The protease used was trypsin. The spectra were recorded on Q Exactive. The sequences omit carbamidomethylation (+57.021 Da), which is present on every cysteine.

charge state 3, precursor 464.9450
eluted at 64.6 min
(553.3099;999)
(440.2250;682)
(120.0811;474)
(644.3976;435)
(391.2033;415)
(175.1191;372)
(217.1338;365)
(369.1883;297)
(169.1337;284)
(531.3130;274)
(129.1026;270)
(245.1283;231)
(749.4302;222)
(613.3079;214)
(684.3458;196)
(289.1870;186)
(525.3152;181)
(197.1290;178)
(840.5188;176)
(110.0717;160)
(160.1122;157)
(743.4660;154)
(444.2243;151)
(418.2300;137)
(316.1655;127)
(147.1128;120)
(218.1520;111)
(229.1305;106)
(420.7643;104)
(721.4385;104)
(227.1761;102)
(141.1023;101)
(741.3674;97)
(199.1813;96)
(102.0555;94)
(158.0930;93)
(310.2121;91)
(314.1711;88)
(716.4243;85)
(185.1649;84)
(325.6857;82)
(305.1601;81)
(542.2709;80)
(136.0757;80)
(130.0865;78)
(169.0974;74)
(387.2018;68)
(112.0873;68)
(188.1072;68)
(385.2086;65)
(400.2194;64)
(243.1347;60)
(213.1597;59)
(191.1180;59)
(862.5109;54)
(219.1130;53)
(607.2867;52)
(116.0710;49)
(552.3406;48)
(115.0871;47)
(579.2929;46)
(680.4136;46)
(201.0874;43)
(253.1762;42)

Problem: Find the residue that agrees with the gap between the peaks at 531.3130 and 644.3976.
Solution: Taking the difference yields 113.0846, in agreement with leucine or isoleucine (L/I), residue mass 113.0841.

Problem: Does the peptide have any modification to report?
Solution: No, there is none to report.

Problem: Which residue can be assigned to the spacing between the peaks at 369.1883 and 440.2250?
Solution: The match is alanine (A): gap 71.0367, residue mass 71.0371.

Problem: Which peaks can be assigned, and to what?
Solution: 553.3099 b5; 440.2250 b4; 644.3976 y6; 369.1883 b3; 169.1337 int. PV-CO; 531.3130 y5; 129.1026 y1-H2O; 749.4302 b7; 289.1870 y3; 525.3152 a5; 197.1290 int. PV; 840.5188 y8; 743.4660 y7; 418.2300 y4; 147.1128 y1; 218.1520 y2; 420.7643 y8(2+); 721.4385 a7; 227.1761 int. LL; 199.1813 int. LL-CO; 102.0555 immonium E; 310.2121 int. LPV; 314.1711 int. LEA; 185.1649 int. VL-CO; 325.6857 b6(2+); 130.0865 y1-NH3; 112.0873 immonium R-NH3; 385.2086 int. LEAA; 400.2194 y4-H2O; 243.1347 int. LE; 213.1597 int. VL; 862.5109 b8; 552.3406 int. PVLLE; 201.0874 int. EA

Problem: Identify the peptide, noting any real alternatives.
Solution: RPDALPVLLEAAK - near certain

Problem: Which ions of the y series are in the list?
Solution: y1, y2, y3, y4, y5, y6, y7 and y8.